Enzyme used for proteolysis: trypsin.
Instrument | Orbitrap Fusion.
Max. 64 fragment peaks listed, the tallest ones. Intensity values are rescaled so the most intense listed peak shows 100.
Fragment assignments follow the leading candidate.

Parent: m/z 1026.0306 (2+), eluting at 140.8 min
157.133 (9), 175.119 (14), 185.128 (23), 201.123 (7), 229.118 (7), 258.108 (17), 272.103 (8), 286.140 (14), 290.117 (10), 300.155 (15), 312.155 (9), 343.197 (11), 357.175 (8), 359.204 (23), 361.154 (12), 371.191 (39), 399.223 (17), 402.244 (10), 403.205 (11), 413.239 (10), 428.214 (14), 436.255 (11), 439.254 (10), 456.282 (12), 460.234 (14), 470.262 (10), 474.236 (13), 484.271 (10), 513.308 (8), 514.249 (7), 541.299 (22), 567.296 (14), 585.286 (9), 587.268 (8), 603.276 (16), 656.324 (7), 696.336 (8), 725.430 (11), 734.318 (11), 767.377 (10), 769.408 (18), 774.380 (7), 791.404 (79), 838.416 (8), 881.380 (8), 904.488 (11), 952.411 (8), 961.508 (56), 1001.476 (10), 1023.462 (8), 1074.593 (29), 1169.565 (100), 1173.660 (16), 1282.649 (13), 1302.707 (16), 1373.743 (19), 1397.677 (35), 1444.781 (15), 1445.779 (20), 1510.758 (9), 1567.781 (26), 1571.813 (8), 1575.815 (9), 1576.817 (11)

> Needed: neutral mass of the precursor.
The value is 2050.047 Da, the product of (m/z − 1.00728) and 2.

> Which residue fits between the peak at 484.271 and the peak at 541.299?
The gap equals 57.028 and corresponds to glycine (G), which has a residue mass of 57.021.

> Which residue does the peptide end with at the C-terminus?
K (lysine).

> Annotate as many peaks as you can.
* 436.255 = y4
* 567.296 = y5
* 696.336 = y6
* 767.377 = y7
* 838.416 = y8
* 1001.476 = y9
* 1169.565 = y11
* 585.286 = y11 2+
* 1282.649 = y12
* 1397.677 = y13
* 1510.758 = y14
* 1567.781 = y15
* 185.128 = b2
* 371.191 = b4
* 484.271 = b5
* 541.299 = b6
* 769.408 = b8
* 201.123 = y2-NH3
* 157.133 = a2
* 343.197 = a4
* 456.282 = a5
* 258.108 = internal AAD
* 286.140 = internal DLG
* 300.155 = internal ADL
* 357.175 = internal ADLG
* 399.223 = internal DLGI
* 439.254 = internal IDIP
* 474.236 = internal PAYAA
* 603.276 = internal PAYAAE

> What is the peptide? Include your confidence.
LAADLGIDIPAYAAEMFAAK
Confidence in the match: 0.98

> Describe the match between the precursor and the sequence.
The m/z calculates to 1026.0295, so the error is +1.0 ppm.

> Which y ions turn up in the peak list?
y4, y5, y6, y7, y8, y9, y11, y12, y13, y14 and y15.